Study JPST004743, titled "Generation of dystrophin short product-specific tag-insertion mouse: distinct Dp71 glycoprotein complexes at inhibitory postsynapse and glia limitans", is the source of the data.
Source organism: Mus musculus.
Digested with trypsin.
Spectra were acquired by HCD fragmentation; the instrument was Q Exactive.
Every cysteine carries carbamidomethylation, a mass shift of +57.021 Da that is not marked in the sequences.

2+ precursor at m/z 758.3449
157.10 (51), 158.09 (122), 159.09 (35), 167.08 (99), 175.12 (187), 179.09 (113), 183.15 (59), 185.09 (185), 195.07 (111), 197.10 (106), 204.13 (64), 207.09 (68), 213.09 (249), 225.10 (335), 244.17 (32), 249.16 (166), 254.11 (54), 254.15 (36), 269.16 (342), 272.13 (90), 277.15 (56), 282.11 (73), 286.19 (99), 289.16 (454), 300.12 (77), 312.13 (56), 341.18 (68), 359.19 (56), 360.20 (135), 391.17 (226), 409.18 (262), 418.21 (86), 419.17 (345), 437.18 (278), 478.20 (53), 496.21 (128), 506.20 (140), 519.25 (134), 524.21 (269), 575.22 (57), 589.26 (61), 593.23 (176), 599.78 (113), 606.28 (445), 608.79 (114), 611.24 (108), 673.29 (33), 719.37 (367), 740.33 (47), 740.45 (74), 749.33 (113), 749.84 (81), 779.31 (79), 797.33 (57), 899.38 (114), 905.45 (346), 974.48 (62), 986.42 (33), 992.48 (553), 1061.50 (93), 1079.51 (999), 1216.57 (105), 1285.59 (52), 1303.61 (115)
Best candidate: (fo)-SPSHSSWLSTEGGR
Certainty: probable, 85%
Other possibilities: S(fo)PSHSSWLSTEGGR (outside chance, 5%)
The site of the modification is ambiguous.
Chemical formula: C63H94N20O24
Precursor error: +0.2 ppm
Explained intensity: 77%
Bonds covered: 11 of 13
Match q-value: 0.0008
Organism: Mus musculus
Neutral mass: 1514.675 Da
Order taken from the database: S1-P2
Peaks accounted for for the first candidate: 158.09 [y1-NH3] | 159.09 [imm(W)] | 175.12 [y1] | 185.09 [a2] | 195.07 [b2-H2O] | 197.10 [internal SH-CO] | 207.09 [internal SH-H2O] | 213.09 [b2] | 225.10 [internal SH] | 282.11 [b3-H2O] | 289.16 [y3] | 300.12 [b3] | 312.13 [internal SHS] | 409.18 [a4] | 418.21 [y4] | 419.17 [b4-H2O] | 437.18 [b4] | 496.21 [a5] | 506.20 [b5-H2O] | 519.25 [y5] | 524.21 [b5] | 589.26 [y6-NH3] | 593.23 [b6-H2O] | 599.78 [y11-H2O++] | 606.28 [y6] | 608.79 [y11++] | 611.24 [b6] | 719.37 [y7] | 749.33 [p-H2O++] | 779.31 [b7-H2O] | 797.33 [b7] | 905.45 [y8] | 992.48 [y9] | 1061.50 [y10-H2O] | 1079.51 [y10] | 1216.57 [y11] | 1285.59 [y12-H2O] | 1303.61 [y12]